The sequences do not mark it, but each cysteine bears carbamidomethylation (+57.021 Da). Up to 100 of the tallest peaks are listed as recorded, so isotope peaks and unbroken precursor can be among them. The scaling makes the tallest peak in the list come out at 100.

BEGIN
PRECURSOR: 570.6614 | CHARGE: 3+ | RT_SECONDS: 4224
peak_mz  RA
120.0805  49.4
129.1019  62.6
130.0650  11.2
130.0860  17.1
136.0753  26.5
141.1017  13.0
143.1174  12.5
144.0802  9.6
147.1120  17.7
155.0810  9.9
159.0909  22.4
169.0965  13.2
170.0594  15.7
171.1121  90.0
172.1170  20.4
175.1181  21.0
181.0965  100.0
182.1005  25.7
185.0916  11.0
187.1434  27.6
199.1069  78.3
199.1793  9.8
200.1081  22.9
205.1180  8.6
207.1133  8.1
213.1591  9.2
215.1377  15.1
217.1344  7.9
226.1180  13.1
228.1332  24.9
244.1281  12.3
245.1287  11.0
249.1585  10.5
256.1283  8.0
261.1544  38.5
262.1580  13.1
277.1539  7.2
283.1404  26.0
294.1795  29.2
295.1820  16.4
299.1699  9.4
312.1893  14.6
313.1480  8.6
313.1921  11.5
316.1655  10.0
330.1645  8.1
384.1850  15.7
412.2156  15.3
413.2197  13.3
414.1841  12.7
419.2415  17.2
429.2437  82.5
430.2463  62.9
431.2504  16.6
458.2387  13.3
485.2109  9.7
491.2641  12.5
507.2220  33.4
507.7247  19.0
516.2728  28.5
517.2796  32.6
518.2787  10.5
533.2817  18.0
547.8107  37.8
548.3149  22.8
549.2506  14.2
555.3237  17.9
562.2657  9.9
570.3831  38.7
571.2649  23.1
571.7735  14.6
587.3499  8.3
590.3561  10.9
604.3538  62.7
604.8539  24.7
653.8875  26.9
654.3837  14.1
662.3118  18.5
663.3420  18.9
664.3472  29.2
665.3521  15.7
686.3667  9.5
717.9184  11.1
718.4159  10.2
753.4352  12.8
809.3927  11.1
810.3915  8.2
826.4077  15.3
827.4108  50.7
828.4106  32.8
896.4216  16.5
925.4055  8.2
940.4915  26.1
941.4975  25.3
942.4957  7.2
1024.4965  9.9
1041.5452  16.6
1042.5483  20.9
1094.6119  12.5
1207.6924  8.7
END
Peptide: KKPAGPSVSELIVQAVS (moderate, 75%)
Measured neutral mass: 1708.962 Da
Peak labels: 129.10 b2^2+; 205.12 y2; 491.26 b10^2+; 547.81 b11^2+; 548.31 b11^2+ 13C; 604.35 b12^2+; 604.85 b12^2+ 13C; 653.89 b13^2+; 654.38 b13^2+ 13C; 717.92 b14^2+; 718.42 b14^2+ 13C; 753.44 b15^2+; 1094.61 b11; 1207.69 b12

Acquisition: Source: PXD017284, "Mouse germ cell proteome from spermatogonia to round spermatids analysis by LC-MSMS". The sample derives from Mus musculus. Protease for the digest: trypsin. How were the spectra acquired? On Q Exactive HF, using HCD.